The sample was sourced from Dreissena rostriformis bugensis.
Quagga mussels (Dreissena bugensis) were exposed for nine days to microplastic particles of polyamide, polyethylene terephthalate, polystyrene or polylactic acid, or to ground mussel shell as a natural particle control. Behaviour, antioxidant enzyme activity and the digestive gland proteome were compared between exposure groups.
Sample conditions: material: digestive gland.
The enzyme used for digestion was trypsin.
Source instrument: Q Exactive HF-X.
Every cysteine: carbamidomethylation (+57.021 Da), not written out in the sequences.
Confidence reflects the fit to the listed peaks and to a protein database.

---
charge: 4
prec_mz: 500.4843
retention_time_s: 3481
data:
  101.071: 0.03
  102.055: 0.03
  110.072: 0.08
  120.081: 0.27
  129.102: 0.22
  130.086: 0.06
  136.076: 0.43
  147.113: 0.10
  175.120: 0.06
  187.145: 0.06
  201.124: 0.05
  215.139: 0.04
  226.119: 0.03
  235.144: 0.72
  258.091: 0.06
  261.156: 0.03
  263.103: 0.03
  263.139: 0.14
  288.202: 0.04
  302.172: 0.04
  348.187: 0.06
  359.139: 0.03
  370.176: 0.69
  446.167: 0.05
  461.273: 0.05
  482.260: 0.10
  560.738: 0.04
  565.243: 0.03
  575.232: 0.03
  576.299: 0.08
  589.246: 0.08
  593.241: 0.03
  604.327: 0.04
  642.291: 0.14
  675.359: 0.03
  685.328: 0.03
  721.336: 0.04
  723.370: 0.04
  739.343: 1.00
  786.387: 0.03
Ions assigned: {"y1 +K": 147.113, "y2 +N": 261.156, "y3 +S": 348.187, "y4 +L": 461.273, "y5 +D": 576.299, "y6 +F": 723.370, "b11^2": 560.738, "b12^2 +G": 589.246, "y1-H2O": 129.102, "y1-NH3": 130.086, "imm(E)": 102.055, "imm(H)": 110.072, "imm(F)": 120.081}
Likeliest peptide: GIHGEHSESEGGVFDLSNK, 0.90
Modifications: none
Monoisotopic mass: 1997.9079 Da
Precursor error: +0.1 ppm
Explained intensity: 22%
Bonds covered: 8 of 18
Source protein: Arginine kinase (DPMN_045310, A0A9D4I1A3)
Protein positions: 715-733
Order taken from the database: G1-G11